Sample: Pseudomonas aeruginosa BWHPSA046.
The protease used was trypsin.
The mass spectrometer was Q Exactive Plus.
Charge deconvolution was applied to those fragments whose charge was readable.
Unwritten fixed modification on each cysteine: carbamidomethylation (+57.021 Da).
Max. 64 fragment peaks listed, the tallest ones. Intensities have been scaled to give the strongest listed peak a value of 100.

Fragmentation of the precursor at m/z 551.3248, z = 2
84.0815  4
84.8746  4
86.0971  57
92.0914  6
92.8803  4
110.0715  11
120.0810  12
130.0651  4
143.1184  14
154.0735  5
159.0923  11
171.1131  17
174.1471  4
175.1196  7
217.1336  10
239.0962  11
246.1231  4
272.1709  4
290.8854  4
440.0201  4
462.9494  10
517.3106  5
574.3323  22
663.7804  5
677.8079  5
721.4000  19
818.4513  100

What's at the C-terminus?
R, arginine.

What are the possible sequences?
GILPFGGATLR
Confidence: secure

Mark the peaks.
- 86.0971: imm. L/I
- 120.0810: imm. F
- 143.1184: a(2)
- 171.1131: b(2)
- 175.1196: y(1)
- 517.3106: y(5)
- 574.3323: y(6)
- 721.4000: y(7)
- 818.4513: y(8)

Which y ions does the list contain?
y1, y5, y6, y7 and y8.